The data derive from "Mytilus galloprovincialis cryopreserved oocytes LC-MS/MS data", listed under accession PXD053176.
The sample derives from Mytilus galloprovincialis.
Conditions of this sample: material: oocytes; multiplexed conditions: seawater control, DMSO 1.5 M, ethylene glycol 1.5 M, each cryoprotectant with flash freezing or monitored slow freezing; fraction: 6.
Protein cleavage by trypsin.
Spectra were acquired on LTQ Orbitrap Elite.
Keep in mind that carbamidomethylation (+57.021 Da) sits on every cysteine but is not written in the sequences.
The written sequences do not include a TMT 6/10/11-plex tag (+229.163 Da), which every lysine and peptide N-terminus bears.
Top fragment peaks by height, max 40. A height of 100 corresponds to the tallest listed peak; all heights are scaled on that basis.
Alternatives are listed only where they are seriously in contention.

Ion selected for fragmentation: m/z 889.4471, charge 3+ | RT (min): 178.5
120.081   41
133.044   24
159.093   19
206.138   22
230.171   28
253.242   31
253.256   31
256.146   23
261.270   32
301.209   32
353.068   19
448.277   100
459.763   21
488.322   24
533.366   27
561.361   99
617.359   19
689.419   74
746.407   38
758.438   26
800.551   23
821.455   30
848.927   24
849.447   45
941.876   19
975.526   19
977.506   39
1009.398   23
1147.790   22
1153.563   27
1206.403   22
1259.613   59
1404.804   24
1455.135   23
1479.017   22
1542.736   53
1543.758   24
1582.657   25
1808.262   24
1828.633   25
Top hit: AFIQCQFPWGQDNVEEIISR
How sure: almost certain, 99%
Modified residues: only the fixed ones | Theoretical neutral mass: 2665.3162 Da | Share of listed intensity explained: 58% | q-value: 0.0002 | Order taken from the database: P8-W9, G10-V14, I17-R20
Explained peaks:
mz,ion
488.322,y4
617.359,y5
746.407,y6
1259.613,y11
1542.736,y13
301.209,b1
448.277,b2
561.361,b3
689.419,b4
849.447,b5
977.506,b6
533.366,a3
821.455,a5
120.081,Imm-F
133.044,Imm-C(cam)
159.093,Imm-W
230.171,whole tag